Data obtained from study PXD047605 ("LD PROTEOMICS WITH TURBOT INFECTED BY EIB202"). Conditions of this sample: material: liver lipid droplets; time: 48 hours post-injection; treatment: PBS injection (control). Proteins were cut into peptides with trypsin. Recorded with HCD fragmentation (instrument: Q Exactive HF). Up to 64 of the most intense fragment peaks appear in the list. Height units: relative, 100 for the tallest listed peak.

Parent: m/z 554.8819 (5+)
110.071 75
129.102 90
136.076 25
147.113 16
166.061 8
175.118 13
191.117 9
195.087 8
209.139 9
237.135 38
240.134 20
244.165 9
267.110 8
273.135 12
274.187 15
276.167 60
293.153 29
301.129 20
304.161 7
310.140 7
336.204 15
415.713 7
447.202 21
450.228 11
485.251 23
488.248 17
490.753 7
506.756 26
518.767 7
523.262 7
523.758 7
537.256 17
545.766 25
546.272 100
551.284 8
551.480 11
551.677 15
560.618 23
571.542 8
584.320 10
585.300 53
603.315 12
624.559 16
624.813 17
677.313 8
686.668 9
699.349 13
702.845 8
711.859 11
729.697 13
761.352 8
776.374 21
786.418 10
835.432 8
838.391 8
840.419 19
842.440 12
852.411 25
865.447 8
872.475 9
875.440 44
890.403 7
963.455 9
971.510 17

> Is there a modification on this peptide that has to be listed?
Negative.

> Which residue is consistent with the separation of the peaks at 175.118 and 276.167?
The two peaks differ by 101.049; this matches threonine (T), residue mass 101.048.

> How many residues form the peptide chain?
It contains 23 residues.

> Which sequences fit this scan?
1. HYIAVDTYKPPHHQNQQKPPDTR	0.99

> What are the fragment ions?
546.272 is b9^2+ | 110.071 is immonium H | 276.167 is y2 | 585.300 is y5 | 293.153 is y5^2+ | 136.076 is immonium Y | 485.251 is b4 | 560.618 is y14^3+ | 301.129 is b2 | 840.419 is y14^2+ | 488.248 is y4 | 551.677 is parent-17^5+ isotope | 729.697 is y18^3+ | 175.118 is y1 | 699.349 is b6 | 603.315 is y15^3+ | 273.135 is a2 | 450.228 is y11^3+ | 711.859 is b12^2+ | 551.480 is parent-17^5+ | 584.320 is b5 | 963.455 is b8 | 686.668 is b17^3+ | 551.284 is parent-18^5+ | 310.140 is int PPD